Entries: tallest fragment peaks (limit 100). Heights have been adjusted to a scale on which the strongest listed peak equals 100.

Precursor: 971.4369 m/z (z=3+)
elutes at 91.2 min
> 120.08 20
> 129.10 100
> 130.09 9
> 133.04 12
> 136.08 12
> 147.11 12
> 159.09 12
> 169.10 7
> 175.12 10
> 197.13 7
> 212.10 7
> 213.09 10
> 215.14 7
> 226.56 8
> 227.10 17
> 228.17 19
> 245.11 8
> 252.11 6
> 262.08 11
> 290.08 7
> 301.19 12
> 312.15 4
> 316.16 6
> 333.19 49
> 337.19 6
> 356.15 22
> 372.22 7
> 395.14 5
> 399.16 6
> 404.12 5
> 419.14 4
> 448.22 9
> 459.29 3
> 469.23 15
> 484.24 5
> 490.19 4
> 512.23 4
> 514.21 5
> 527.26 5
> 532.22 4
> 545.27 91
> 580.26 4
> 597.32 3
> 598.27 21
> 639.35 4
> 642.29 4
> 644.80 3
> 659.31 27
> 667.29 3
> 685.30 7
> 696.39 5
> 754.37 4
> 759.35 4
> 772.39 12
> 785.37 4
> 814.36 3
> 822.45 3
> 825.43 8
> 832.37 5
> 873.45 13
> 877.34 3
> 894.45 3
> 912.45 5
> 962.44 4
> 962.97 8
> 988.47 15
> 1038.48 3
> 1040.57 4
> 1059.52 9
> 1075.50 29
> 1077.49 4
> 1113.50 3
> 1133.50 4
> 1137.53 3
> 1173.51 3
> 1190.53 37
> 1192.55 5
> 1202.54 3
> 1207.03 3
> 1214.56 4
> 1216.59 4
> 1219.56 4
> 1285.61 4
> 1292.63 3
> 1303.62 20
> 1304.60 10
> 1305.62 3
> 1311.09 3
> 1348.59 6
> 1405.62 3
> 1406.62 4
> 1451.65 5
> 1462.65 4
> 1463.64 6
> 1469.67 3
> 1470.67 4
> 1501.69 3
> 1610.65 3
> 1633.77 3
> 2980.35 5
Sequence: VKPEELESFC[+57.0215]EGGM[+15.9949]LDSDTLNPDWK (confidence 0.99)
Theoretical neutral mass: 2911.2892 Da | Precursor mass error: -0.1 ppm | Intensity explained: 75% | Bonds covered: 20 of 24 | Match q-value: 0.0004 | Source protein: SR-related and CTD-associated factor 4 (SCAF4, O95104) | Protein's organism: Homo sapiens | Precursor neutral mass: 2911.289 Da | Order not shown by the fragments: V1-K2, P3-L6
Peaks accounted for: F immonium at 120.08; y1-H2O at 129.10; y1-NH3 at 130.09; C(cam) immonium at 133.04; y1 at 147.11; W immonium at 159.09; internal TL-H2O at 197.13; internal NP at 212.10; internal PD at 213.09; internal TL at 215.14; internal PE at 227.10; b2 at 228.17; internal GGM[+15.9949] at 262.08; internal C[+57.0215]E at 290.08; y2-NH3 at 316.16; y2 at 333.19; internal PEE at 356.15; internal SFC[+57.0215] at 395.14; internal PDW at 399.16; internal C[+57.0215]EGG at 404.12; internal DSDT at 419.14; y3 at 448.22; internal PEEL at 469.23; internal KPEE at 484.24; y4-H2O at 527.26; y4 at 545.27; internal PEELE at 598.27; y5-NH3 at 642.29; y5 at 659.31; internal PEELES at 685.30; b6 at 696.39; y6 at 772.39; b7 at 825.43; y7 at 873.45; b8-H2O at 894.45; b8 at 912.45; y8 at 988.47; b9 at 1059.52; y9 at 1075.50; y10-NH3 at 1173.51; y10 at 1190.53; b10-NH3 at 1202.54; b10 at 1219.56; y11-H2O at 1285.61; y11 at 1303.62; b11 at 1348.59; b12 at 1405.62; b12 isotope at 1406.62; b13 at 1462.65

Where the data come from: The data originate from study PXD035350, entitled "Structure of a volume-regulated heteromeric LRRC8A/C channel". Organisms in this study: Homo sapiens and Mus musculus. Cleavage enzyme: trypsin. Instrument of acquisition: Orbitrap Exploris 480.